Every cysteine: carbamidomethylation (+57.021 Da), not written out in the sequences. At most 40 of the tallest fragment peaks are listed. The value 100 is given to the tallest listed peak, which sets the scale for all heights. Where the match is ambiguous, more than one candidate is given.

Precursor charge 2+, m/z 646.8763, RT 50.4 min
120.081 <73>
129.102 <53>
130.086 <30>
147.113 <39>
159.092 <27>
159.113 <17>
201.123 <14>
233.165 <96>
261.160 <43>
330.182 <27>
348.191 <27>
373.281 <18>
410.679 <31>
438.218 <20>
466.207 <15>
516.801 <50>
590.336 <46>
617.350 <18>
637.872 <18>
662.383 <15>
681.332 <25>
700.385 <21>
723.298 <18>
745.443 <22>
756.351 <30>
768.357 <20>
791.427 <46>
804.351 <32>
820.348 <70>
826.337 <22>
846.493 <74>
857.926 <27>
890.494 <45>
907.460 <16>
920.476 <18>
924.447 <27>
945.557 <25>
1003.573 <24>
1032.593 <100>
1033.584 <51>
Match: LFSVTKQ[+0.9840]DLLK [99%]
PTMs: deamidation on Q7
Molecular formula: C60H101N13O18
Theoretical neutral mass: 1291.7388 Da
Intensity explained: 57%
Bond coverage: 8 of 10
Marked peaks:
120.081,imm F
129.102,y1-18
130.086,y1-17
147.113,y1
201.123,VT internal
233.165,a2
261.160,b2
330.182,b3-18
348.191,b3
373.281,y3
516.801,y9(2+)
590.336,y10(2+)
617.350,y5
637.872,precursor-18(2+)
745.443,y6
846.493,y7
920.476,b8
945.557,y8
1032.593,y9

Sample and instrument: The origin of the sample is Homo sapiens. Peptides were fragmented with HCD.